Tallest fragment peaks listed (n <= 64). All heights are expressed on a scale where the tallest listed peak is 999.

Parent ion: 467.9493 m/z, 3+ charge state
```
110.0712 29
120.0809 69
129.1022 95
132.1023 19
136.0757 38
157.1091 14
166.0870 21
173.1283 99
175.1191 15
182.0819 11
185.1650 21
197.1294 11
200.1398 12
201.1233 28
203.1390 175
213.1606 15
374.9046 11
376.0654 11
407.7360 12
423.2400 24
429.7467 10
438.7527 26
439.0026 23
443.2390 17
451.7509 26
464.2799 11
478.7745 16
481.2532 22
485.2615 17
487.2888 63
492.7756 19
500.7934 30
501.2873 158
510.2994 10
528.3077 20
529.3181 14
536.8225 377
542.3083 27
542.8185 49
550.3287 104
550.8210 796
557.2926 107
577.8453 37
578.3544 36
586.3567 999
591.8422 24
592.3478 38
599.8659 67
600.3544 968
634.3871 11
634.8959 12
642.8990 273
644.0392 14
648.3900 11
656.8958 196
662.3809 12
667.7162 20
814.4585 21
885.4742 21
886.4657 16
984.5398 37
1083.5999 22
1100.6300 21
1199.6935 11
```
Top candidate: RYQLQRGVVVLA - 99%
PTMs: none
Calculated monoisotopic mass: 1400.8252 Da
Intensity explained: 47%
Residues whose order the peaks leave open: R1-R6
Peak identities:
```
110.0712 29 unassigned
120.0809 69 unassigned
129.1022 95 unassigned
132.1023 19 unassigned
136.0757 38 Imm-Y
157.1091 14 unassigned
166.0870 21 unassigned
173.1283 99 unassigned
175.1191 15 unassigned
182.0819 11 unassigned
185.1650 21 int VL-CO
197.1294 11 unassigned
200.1398 12 unassigned
201.1233 28 unassigned
203.1390 175 y2+
213.1606 15 int VL
374.9046 11 unassigned
376.0654 11 unassigned
407.7360 12 unassigned
423.2400 24 b6++
429.7467 10 unassigned
438.7527 26 unassigned
439.0026 23 unassigned
443.2390 17 b7-NH3++
451.7509 26 b7++
464.2799 11 unassigned
478.7745 16 unassigned
481.2532 22 unassigned
485.2615 17 unassigned
487.2888 63 unassigned
492.7756 19 b8-NH3++
500.7934 30 unassigned
501.2873 158 b8++
510.2994 10 unassigned
528.3077 20 unassigned
529.3181 14 unassigned
536.8225 377 unassigned
542.3083 27 b9-NH3++
542.8185 49 unassigned
550.3287 104 unassigned
550.8210 796 b9++
557.2926 107 unassigned
577.8453 37 unassigned
578.3544 36 unassigned
586.3567 999 unassigned
591.8422 24 b10-NH3++
592.3478 38 unassigned
599.8659 67 unassigned
600.3544 968 b10++
634.3871 11 unassigned
634.8959 12 unassigned
642.8990 273 unassigned
644.0392 14 unassigned
648.3900 11 unassigned
656.8958 196 b11++
662.3809 12 unassigned
667.7162 20 unassigned
814.4585 21 unassigned
885.4742 21 b7-NH3+
886.4657 16 unassigned
984.5398 37 b8-NH3+
1083.5999 22 b9-NH3+
1100.6300 21 b9+
1199.6935 11 b10+
```

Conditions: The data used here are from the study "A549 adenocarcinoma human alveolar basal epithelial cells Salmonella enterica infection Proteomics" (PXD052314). Species in the dataset: Escherichia coli and Homo sapiens. Experimental condition: strain: A549; material: cells. No protease was used to prepare these peptides. Spectra were recorded on Orbitrap Exploris 480 using HCD fragmentation.